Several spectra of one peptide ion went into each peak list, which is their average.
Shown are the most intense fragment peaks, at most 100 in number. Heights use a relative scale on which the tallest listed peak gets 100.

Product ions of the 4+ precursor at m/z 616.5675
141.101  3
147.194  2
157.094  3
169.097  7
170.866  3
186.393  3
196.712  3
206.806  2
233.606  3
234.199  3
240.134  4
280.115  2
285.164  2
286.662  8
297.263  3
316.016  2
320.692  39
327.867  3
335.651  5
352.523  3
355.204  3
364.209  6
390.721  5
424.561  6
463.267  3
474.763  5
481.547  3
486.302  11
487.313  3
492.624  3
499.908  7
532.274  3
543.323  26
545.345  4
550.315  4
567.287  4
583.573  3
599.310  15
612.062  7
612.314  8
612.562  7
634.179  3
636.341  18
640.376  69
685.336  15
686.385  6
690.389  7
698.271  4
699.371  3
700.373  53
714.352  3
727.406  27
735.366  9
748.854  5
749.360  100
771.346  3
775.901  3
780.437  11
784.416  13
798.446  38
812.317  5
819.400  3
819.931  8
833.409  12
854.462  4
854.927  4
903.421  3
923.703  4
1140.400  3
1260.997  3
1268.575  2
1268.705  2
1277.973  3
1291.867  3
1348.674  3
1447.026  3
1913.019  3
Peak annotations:
m/z 486.302: y4
m/z 543.323: y5
m/z 640.376: y6
m/z 320.692: y6 2+
m/z 727.406: y7
m/z 364.209: y7 2+
m/z 798.446: y8
m/z 812.317: b6
m/z 599.310: b8 2+
m/z 685.336: b10 2+
m/z 749.360: b11 2+
m/z 833.409: b13 2+
m/z 355.204: y7-H2O 2+
m/z 780.437: y8-H2O
m/z 390.721: y8-H2O 2+
m/z 474.763: y10-H2O 2+
m/z 285.164: b2-H3PO4
m/z 714.352: b6-H3PO4
m/z 550.315: b8-H3PO4 2+
m/z 636.341: b10-H3PO4 2+
m/z 700.373: b11-H3PO4 2+
m/z 784.416: b13-H3PO4 2+
m/z 819.931: b14-H3PO4 2+
m/z 903.421: b15-H2O 2+
m/z 612.062: parent-H2O 4+
m/z 612.314: parent-NH3 4+
m/z 141.101: int(PA-CO)
m/z 169.097: int(PA)
m/z 240.134: int(PAA)
m/z 487.313: y4 M+1
m/z 612.562: parent-NH3 4+ M+1
Match: [iTRAQ4plex]-S[Phospho]ASDINLK[iTRAQ4plex]GDQPAASPGPTLR
Probability correct: 0.50
Also possible: [iTRAQ4plex]-SAS[Phospho]DINLK[iTRAQ4plex]GDQPAASPGPTLR, probability 0.45
The peaks do not settle the modification site.
From protein: SH3 and multiple ankyrin repeat domains protein 3 (Shank3, Q4ACU6)
Location: 373-393

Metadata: Organism: Mus musculus. Acquired with HCD fragmentation.